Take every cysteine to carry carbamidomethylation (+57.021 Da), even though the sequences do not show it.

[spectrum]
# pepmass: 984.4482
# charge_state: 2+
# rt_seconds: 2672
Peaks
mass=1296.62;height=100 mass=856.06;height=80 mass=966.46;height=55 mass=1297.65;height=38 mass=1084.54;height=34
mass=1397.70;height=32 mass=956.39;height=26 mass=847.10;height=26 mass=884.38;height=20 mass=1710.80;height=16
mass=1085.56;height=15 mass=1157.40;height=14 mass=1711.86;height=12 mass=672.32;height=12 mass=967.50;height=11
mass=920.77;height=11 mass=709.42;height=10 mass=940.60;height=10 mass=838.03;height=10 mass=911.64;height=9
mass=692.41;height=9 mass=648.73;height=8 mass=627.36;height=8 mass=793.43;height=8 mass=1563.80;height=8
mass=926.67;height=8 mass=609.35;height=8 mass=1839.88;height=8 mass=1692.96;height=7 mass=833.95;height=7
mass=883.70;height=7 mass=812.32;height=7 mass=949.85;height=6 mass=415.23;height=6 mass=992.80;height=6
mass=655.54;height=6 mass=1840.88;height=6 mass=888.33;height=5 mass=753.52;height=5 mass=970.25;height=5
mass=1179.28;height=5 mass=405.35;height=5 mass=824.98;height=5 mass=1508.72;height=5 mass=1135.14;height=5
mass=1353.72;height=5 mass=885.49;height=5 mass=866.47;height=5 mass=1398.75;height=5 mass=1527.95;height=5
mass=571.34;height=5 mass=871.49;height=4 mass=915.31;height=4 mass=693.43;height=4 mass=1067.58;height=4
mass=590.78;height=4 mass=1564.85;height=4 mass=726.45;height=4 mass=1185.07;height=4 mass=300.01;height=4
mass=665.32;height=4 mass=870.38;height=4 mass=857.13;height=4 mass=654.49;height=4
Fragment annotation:
y(3) +ETR 405.35
y(6) +TAD 692.41
y(7) +T 793.43
y(8) +Y 956.39
y(9) +Q 1084.54
y(11) +PD 1296.62
y(11)²⁺ 648.73
y(12) +T 1397.70
y(15) +PSE 1710.80
y(15)²⁺ 856.06
y(16) +E 1839.88
y(16)²⁺ 920.77
b(5) 571.34
b(6) +T 672.32
b(8) +PD 884.38
b(14) 1563.80
y(9)-NH3 1067.58
y(13)-H2O 1508.72
y(16)-H2O²⁺ 911.64
b(6)-H2O 654.49
b(8)-H2O 866.47
b(15)-H2O²⁺ 838.03
b(15)²⁺ or y(15)-H2O²⁺ 847.10
y(6) isotope 693.43
b(8) isotope 885.49
y(9) isotope 1085.56
y(11) isotope 1297.65
y(12) isotope 1398.75
b(14) isotope 1564.85
y(15) isotope 1711.86
y(16) isotope 1840.88
Putative IDs:
  KEPSETPDQYTTADETR: high
PTMs: none; Mass error: +3.2 ppm; Intensity explained: 68%; Bonds covered: 9 of 16; From protein: CD44 antigen (CD44, Q28284); Location: 329-345; Measured neutral mass: 1966.882 Da

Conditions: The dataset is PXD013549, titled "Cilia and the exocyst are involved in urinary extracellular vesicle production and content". The material is from Canis lupus familiaris. Conditions of this sample: strain: MDCK; material: extracellular vesicles from conditioned medium; medium: MEM with 5% exosome-depleted FBS; extract: ultracentrifugation pellet, tryptic digest. Protease used: trypsin. MS instrument: LTQ Orbitrap Elite. The fragment scans are low resolution (about ±0.5 m/z).